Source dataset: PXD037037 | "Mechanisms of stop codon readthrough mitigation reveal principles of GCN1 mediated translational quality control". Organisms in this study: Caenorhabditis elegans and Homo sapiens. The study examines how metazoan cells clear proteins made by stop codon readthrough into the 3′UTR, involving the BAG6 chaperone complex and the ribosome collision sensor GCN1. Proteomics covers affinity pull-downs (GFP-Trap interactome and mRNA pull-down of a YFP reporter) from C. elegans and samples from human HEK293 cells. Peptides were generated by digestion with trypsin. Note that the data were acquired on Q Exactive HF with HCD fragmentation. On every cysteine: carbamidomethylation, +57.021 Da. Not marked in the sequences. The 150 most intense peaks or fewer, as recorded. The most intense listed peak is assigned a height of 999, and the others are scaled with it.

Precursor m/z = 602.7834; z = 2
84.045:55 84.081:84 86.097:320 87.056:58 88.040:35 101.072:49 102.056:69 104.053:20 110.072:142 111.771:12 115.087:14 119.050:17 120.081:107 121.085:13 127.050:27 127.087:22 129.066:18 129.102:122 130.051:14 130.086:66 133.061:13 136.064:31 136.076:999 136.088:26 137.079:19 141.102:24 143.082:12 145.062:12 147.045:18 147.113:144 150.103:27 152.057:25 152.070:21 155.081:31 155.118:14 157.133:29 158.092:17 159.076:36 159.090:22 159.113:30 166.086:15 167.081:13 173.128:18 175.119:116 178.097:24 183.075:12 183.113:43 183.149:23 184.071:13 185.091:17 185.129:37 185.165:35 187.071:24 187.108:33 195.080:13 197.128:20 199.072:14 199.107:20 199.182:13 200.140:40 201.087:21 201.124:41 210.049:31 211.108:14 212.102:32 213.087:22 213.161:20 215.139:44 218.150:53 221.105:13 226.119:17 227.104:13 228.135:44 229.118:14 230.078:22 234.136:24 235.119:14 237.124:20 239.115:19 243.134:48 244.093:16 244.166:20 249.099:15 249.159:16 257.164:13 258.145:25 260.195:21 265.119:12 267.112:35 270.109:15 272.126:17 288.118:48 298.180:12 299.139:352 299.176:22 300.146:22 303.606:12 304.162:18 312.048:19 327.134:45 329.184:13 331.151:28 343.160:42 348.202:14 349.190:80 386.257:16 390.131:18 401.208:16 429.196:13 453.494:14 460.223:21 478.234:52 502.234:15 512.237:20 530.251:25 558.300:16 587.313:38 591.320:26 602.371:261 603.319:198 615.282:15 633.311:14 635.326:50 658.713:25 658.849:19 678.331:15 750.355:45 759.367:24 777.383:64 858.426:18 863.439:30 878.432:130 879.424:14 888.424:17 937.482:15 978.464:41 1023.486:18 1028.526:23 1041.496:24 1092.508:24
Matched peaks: 147.113: y1 +K | 218.150: y2 +A | 349.190: y3 +M | 478.234: y4 +E | 591.320: y5 +I | 777.383: y7 +GE | 878.432: y8 +T | 1041.496: y9 +Y | 327.134: b2 +YY | 129.102: y1-H2O | 130.086: y1-NH3 | 200.140: y2-H2O | 201.124: y2-NH3 | 460.223: y4-H2O | 759.367: y7-H2O | 1023.486: y9-H2O | 299.139: a2 | 159.076: TG internal | 187.071: GE internal | 215.139: EI-CO internal | 237.124: YT-CO internal | 243.134: EI internal | 265.119: YT internal | 270.109: TGE-H2O internal | 288.118: TGE internal | 429.196: GEIE internal | 84.045: imm E-H2O | 84.081: imm K-NH3 | 86.097: imm L/I | 102.056: imm E | 104.053: imm M | 136.076: imm Y | 137.079: imm Y iso1
Sequences that fit: {"YYTGEIEMAK": "99%"}
PTMs: none
Elemental formula: C54H81N11O18S
Monoisotopic mass: 1203.5482 Da
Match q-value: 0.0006
Species: Caenorhabditis elegans
Order taken from the database: G4-E5
Probable second peptide in the scan: INDIDQFANR, 2+, precursor 603.30. Ions: 175.119: y1 | 228.135: b2 | 343.160: b3 | 635.326: y5 | 750.355: y6 | 863.439: y7 | 978.464: y8 | 1092.508: y9